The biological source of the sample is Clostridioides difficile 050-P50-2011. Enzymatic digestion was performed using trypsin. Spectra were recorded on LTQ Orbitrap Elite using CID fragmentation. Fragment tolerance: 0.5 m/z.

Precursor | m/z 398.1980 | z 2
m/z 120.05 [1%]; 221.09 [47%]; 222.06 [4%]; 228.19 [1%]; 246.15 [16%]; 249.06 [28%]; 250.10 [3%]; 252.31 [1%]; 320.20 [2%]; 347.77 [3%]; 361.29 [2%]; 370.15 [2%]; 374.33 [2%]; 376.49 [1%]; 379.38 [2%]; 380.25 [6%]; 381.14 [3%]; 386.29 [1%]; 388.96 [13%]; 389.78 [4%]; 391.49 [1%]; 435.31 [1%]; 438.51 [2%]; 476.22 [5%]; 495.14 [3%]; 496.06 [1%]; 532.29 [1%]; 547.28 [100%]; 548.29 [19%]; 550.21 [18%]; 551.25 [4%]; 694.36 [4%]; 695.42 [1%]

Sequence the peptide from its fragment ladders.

Taking the precursor at m/z 398.1980 with its charge of 2+, we get a neutral mass of 794.381 Da.

y series, read from the C-terminus, beginning at water plus a proton (19.018):
y2 246.15: +227.13 = a gap that fits A + R, or K/Q + V, or L/I + N (order open)
y4 476.22: +230.07 = a gap that fits D + D, or E + T, or M + V (order open)
y5 547.28: +71.06 = A
y6 694.36: +147.08 = F
From the final y ion to the full peptide (MH+): 101.03 = T

Starting from a proton (1.007), the b series reads from the N-terminus:
b2 249.06: +248.05 = a gap that fits F + T, or M(+15.99) + T (order open)
b3 320.20: +71.14 = A
b5 550.21: +230.01 = a gap that fits D + D, or E + T, or M + V (order open)
What is left from the last b ion to MH+ less water: 227.17 = a gap that fits A + R, or K/Q + V, or L/I + N (order open)

Sequence with mass gaps: TFA[gap 230.01][gap 227.13].

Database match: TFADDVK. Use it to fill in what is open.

Gap 230.01 -> DD (230.054)
Gap 227.13 -> VK (227.163)
Peptide mass: 794.381 Da (calculated).

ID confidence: secure
Ions assigned: y2+ (246.15), y4+ (476.22), y5+ (547.28), y6+ (694.36), y6++ (347.77), b2+ (249.06), b3+ (320.20), b5+ (550.21), a2+ (221.09), precursor-H2O++ (388.96), imm F (120.05), y5+ iso1 (548.29), b5+ iso1 (551.25), y6+ iso1 (695.42)